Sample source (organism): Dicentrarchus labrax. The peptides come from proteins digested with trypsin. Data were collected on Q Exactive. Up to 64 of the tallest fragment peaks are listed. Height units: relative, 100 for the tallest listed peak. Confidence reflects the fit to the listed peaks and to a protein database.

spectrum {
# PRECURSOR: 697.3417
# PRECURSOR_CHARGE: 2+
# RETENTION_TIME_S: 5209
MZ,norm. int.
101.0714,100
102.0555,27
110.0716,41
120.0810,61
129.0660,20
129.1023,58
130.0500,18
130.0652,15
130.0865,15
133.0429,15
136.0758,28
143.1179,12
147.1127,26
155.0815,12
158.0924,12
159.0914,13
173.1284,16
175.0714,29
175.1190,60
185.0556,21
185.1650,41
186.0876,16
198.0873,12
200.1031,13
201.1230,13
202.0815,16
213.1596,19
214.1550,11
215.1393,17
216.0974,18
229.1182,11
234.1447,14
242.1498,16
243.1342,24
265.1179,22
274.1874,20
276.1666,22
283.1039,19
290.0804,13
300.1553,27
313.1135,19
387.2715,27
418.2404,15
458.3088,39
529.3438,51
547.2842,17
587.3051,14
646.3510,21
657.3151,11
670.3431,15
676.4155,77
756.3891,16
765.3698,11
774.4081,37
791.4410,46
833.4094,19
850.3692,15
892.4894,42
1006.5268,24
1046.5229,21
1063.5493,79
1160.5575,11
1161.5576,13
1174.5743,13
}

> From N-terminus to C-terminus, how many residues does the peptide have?
13 residues in total.

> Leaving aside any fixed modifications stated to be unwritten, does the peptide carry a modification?
No modifications to list.

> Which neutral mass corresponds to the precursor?
The neutral mass is 1392.669 Da, from (m/z − 1.00728) × 2.

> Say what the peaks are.
y1 (175.1190), y2 (274.1874), y3 (387.2715), y4 (458.3088), y5 (529.3438), y6 (676.4155), y7 (791.4410), y8 (892.4894), y9 (1006.5268), y10 (1063.5493), y1-NH3 (158.0924), y7-NH3 (774.4081), y10-NH3 (1046.5229), y11-H2O++ (587.3051), b2-H2O (185.0556), b3-H2O (313.1135), a2 (175.0714), internal-LV-CO (185.1650), internal-QG (186.0876), internal-SQ-H2O (198.0873), internal-LV (213.1596), internal-SQ (216.0974), imm. Q (101.0714), imm. F (120.0810)

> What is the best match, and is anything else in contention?
DSQGNTDFAALVR - confident, 99%

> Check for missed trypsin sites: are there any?
Zero.

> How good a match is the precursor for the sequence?
From the calculated m/z, 697.3390, an error of +3.9 ppm follows.

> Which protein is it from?
Phosphorylase b kinase regulatory subunit (phka2, A0A8C4I745), residues 751 to 763.

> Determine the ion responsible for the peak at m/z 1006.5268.
m/z 1006.5268 represents y9, namely the last 9 residues (NTDFAALVR), charge 1+.